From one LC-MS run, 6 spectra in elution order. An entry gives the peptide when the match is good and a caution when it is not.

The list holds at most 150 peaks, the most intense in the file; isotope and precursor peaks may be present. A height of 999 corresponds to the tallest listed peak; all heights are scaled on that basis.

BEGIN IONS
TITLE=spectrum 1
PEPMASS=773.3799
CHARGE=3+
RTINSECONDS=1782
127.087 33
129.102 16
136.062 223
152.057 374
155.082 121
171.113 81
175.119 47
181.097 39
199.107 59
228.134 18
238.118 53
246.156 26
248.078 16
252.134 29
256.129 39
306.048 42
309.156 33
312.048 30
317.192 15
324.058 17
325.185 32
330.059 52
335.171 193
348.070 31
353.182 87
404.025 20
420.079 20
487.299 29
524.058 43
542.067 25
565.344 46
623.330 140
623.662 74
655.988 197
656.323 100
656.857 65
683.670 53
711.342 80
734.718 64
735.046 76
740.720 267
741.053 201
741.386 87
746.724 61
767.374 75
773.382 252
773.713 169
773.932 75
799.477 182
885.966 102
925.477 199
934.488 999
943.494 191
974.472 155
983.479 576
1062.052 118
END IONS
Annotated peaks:
175.12: y1 +R
246.16: y2 +A
317.19: y3 +A
487.30: y5 +AV
799.48: y8 +PSK
983.48: y20++
155.08: b2 +PG
252.13: b3 +P
353.18: b4 +T
656.86: y14-H3PO4++
885.97: y19-H3PO4++
934.49: y20-H3PO4++
974.47: y20-H2O++
1062.05: y23-H3PO4++
335.17: b4-H2O
711.34: b16-H3PO4++
127.09: a2
325.19: a4
740.72: parent-H3PO4+++
767.37: parent-H2O+++
773.38: parent+++
171.11: internal AV
181.10: internal PT-H2O
199.11: internal PT
238.12: internal GPT-H2O
256.13: internal GPT
741.05: parent-H3PO4+++ isotope
741.39: parent-H3PO4+++ 2nd isotope
773.71: parent+++ isotope
Top candidate: PGPTPSGTNVGSSGRS[+79.9663]PSKAVAAR
Estimated probability: 0.75
Lower-ranked matches: PGPTPSGTNVGS[+79.9663]SGRSPSKAVAAR, 0.05; PGPTPSGTNVGSS[+79.9663]GRSPSKAVAAR, 0.05

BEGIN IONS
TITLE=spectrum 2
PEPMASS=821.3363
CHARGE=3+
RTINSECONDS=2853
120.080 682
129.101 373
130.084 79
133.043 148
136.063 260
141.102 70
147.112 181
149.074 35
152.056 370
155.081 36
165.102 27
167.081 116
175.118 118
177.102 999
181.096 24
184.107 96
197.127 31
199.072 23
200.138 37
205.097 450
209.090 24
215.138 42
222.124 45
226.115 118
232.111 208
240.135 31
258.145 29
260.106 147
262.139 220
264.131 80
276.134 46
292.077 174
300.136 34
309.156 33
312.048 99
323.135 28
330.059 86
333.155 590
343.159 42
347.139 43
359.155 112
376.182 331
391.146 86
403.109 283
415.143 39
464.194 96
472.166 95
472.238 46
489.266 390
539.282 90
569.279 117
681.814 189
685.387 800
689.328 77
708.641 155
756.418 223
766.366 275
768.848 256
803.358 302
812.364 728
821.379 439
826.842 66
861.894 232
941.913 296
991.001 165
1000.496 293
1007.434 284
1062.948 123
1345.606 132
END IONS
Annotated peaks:
147.11: y1 +K
262.14: y2 +D
376.18: y3 +N
489.27: y4 +L
685.39: y6 +PV
756.42: y7 +A
1000.50: y9 +DE
569.28: y10++ +H
826.84: y15++
205.10: b2 +GF
333.16: b3 +Q
464.19: b4 +M
129.10: y1-H2O
130.08: y1-NH3
359.16: y3-NH3
472.24: y4-NH3
177.10: a2
197.13: internal PV
232.11: internal QM-CO
260.11: internal QM
276.13: internal FQ
292.08: internal MC[+57.0215]
343.16: internal LND
347.14: internal C[+57.0215]VS
391.15: internal MC[+57.0215]V
539.28: internal PVLND
120.08: immonium F
133.04: immonium C(cam)
Top candidate: GFQMC[+57.0215]VSSSSS[+79.9663]SHDEAPVLNDK
Estimated probability: 0.25
Lower-ranked matches: GFQMC[+57.0215]VSSSS[+79.9663]SSHDEAPVLNDK, 0.20; GFQMC[+57.0215]VSSS[+79.9663]SSSHDEAPVLNDK, 0.20; GFQMC[+57.0215]VSSSSSS[+79.9663]HDEAPVLNDK, 0.15

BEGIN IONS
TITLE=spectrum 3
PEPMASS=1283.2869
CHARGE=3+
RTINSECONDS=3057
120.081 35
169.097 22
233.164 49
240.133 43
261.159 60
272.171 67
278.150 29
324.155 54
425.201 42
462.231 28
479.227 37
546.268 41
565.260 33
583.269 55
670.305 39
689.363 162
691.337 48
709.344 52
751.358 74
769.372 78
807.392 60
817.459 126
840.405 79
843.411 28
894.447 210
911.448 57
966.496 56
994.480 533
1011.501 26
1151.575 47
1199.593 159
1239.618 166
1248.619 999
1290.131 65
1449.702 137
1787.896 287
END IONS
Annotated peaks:
278.15: y2 +MK
479.23: y4 +SN
689.36: y6 +PL
817.46: y7 +K
1248.62: y12
1449.70: y14 +NS
1787.90: y18
894.45: y18++
261.16: b2 +IF
843.41: b8
1239.62: y26-H3PO4++
1290.13: y27-H3PO4++
1011.50: b10-H2O
233.16: a2
169.10: internal AP
240.13: internal APA
324.16: internal PPE
425.20: internal PPET
583.27: internal PPETSA
120.08: immonium F
Top candidate: IFPPETSASVAATPPPS[+79.9663]TASAPAAVNSSASADKPLSNMK
Estimated probability: 0.30
Lower-ranked matches: IFPPETSASVAAT[+79.9663]PPPSTASAPAAVNSSASADKPLSNMK, 0.25; IFPPETSASVAATPPPSTAS[+79.9663]APAAVNSSASADKPLSNMK, 0.15; IFPPETSASVAATPPPST[+79.9663]ASAPAAVNSSASADKPLSNMK, 0.15

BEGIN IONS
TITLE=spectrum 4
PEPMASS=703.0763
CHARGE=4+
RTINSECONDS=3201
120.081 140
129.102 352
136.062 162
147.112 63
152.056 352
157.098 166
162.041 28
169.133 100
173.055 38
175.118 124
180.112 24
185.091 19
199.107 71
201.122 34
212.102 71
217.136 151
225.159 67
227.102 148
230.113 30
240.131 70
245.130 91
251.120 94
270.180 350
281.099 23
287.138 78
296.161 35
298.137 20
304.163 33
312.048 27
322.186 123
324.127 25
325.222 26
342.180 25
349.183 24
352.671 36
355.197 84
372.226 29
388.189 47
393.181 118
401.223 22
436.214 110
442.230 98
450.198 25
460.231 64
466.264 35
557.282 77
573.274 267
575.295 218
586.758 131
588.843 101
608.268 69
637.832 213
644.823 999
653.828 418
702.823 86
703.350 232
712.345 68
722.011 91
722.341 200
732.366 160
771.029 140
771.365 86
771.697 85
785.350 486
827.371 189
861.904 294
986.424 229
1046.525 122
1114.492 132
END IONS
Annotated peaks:
175.12: y1 +R
349.18: y3 +SS
436.21: y4 +S
573.27: y5 +H
287.14: y5++
785.35: y7 +PD
393.18: y7++
450.20: y8++ +N
986.42: y9 +S
1114.49: y10 +Q
608.27: y11++ +T
722.34: y13++ +DL
157.10: b2 +GV
270.18: b3 +L
401.22: b4 +M
861.90: y16-H3PO4++
129.10: a2
355.20: internal PEK
442.23: internal PEKS
120.08: immonium F
Top candidate: GVLMFPEKSPS[+79.9663]IDLTQSNPDHSSSR
Estimated probability: 0.70
Lower-ranked matches: GVLMFPEKS[+79.9663]PSIDLTQSNPDHSSSR, 0.25

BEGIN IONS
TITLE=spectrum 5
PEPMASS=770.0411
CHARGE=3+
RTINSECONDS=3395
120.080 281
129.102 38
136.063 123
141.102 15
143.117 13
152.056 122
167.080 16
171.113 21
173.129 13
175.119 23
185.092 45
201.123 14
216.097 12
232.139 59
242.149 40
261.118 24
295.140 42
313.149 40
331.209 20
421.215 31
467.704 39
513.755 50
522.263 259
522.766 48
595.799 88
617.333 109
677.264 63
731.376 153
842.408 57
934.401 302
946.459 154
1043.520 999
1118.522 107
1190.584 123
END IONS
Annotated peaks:
175.12: y1 +R
232.14: y2 +G
331.21: y3 +V
617.33: y7
731.38: y8 +N
946.46: y10 +SQ
1043.52: y11 +P
522.26: y11++
1190.58: y12 +F
595.80: y12++
677.26: b6
934.40: b9 +SLG
467.70: b9++
1118.52: b11 +LA
842.41: y9-NH3
421.22: y9-H2O++
513.76: y11-NH3++
143.12: internal LG-CO
167.08: internal PS-H2O
171.11: internal LG
173.13: internal SL-CO
185.09: internal PS
201.12: internal SL
216.10: internal SQ
242.15: internal GLA
295.14: internal PSQ-H2O
313.15: internal PSQ
120.08: immonium F
522.77: y11++ isotope
Top candidate: SHS[+79.9663]TIASLGLAFPSQNGSAAVGR
Estimated probability: 0.35
Lower-ranked matches: S[+79.9663]HSTIASLGLAFPSQNGSAAVGR, 0.30; SHST[+79.9663]IASLGLAFPSQNGSAAVGR, 0.20

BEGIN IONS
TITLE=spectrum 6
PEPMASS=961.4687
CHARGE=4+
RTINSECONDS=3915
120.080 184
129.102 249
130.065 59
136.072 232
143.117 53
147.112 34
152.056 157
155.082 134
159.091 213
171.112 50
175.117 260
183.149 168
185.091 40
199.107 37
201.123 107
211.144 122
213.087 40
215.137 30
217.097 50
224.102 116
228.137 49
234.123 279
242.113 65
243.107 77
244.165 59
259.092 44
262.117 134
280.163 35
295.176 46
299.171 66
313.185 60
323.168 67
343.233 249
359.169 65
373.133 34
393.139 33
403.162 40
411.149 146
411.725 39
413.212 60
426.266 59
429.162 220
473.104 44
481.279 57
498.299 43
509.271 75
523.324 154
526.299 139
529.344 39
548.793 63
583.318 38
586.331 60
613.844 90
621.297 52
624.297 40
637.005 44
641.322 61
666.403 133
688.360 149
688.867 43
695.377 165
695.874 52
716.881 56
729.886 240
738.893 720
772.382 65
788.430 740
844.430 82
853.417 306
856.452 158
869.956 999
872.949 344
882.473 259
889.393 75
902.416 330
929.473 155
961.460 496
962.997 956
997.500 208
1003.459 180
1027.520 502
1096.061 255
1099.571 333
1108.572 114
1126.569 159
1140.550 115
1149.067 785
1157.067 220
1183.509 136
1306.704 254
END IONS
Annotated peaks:
175.12: y1 +R
529.34: y4 +QLL
666.40: y5 +H
882.47: y7 +TD
997.50: y8 +D
548.79: y9++ +V
1306.70: y11 +PI
171.11: b2 +GI
299.17: b3 +Q
413.21: b4 +N
526.30: b5 +I
641.32: b6 +D
688.36: y12-H3PO4++
738.89: y13-H3PO4++
1108.57: y22-H3PO4++
1149.07: y22-NH3++
509.27: b5-NH3
624.30: b6-NH3
143.12: a2
498.30: a5
961.46: parent++++
224.10: internal PGS-H2O
242.11: internal PGS
429.16: internal DPES
136.07: immonium Y
688.87: y12-H3PO4++ isotope
Top candidate: GIQNIDPESDPYVTPGSVLGGTATS[+79.9663]PIVDTDHQLLR
Estimated probability: 0.85
Lower-ranked matches: none close

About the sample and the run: The sample is from Homo sapiens. Conditions of this sample: material: cancer cell line. Digestion: trypsin. Measured on Q Exactive Plus.